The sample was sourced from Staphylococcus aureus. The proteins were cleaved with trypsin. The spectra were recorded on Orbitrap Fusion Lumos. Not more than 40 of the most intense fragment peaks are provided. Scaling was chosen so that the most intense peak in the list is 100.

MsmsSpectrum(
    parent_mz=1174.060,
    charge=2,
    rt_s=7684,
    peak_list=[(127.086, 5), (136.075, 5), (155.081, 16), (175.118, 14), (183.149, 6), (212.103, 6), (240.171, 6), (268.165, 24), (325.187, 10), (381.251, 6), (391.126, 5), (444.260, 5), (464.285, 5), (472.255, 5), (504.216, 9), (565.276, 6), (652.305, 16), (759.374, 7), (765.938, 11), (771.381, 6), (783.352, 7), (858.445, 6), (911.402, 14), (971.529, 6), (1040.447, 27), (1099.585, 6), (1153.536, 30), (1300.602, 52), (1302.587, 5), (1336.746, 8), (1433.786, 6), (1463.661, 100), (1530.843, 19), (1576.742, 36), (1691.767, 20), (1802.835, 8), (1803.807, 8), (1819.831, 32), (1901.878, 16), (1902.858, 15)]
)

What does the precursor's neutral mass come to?
From (m/z − 1.00728) × 2 we get 2346.105 Da.

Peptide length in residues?
Peptide length = 19 residues.

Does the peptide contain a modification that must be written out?
Yes; oxidation on M5.

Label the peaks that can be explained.
175.118 y1 +R | 565.276 y4 +QFD | 652.305 y5 +S | 783.352 y6 +M | 911.402 y7 +Q | 1040.447 y8 +E | 1153.536 y9 +L | 1300.602 y10 +F | 1463.661 y11 +Y | 1576.742 y12 +I | 1691.767 y13 +D | 1819.831 y14 +Q | 155.081 b2 +GP | 268.165 b3 +L | 381.251 b4 +L | 771.381 b7 +M(ox)QD | 1802.835 y14-17 | 1902.858 y15-64 | 464.285 b5-64 | 127.086 a2 | 240.171 a3 | 391.126 internal M(ox)QD | 136.075 imm Y

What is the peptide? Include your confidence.
GPLLM(ox)QDIYFLEQMSQFDR
Certainty: 99%

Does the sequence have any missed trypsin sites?
None.

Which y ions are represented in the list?
y1, y4, y5, y6, y7, y8, y9, y10, y11, y12, y13 and y14.